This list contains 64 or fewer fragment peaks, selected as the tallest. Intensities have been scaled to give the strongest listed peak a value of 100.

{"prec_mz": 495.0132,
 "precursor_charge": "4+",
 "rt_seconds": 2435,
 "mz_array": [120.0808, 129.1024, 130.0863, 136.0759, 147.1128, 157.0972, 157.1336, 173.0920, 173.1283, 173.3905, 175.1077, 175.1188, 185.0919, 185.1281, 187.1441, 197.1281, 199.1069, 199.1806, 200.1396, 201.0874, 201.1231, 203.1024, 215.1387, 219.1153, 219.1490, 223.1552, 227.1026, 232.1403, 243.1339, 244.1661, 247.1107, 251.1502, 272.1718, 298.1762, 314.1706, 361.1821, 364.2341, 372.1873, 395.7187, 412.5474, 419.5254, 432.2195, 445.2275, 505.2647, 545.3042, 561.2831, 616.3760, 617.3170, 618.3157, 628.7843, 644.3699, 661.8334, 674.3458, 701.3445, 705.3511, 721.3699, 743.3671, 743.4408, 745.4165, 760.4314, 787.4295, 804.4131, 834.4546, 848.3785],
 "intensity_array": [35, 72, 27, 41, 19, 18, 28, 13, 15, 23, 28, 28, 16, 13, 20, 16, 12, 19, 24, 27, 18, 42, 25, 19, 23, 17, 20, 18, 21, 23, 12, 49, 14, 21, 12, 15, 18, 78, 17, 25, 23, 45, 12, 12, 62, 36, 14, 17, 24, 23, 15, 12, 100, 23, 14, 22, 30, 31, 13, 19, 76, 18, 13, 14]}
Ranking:
  KPVSKDSPETYEEALKR [0.90]
Modified residues: none
Bonds covered: 6 of 16
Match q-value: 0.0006
Residues whose order the peaks leave open: K1-D6, P8-E9, T10-Y11, E13-K16
Fragment matches: 136.08 -> Y immonium | 175.12 -> y1 | 200.14 -> y3-NH3++ | 412.55 -> y10+++ | 505.26 -> y8++ | 561.28 -> y9-NH3++ | 616.38 -> y5 | 618.32 -> y10++ | 661.83 -> y11++ | 745.42 -> y6

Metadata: Fecal microbes isolated by differential centrifugation; triflic acid protein extraction, reduction, alkylation, trypsin digestion (or FP-probe streptavidin enrichment); C18 desalting; 4 h nano C18 gradient; Orbitrap Fusion DDA, MS1 120K, MS2 30K. Digestion protease: trypsin. Mass spectrometer Orbitrap Fusion, fragmentation HCD.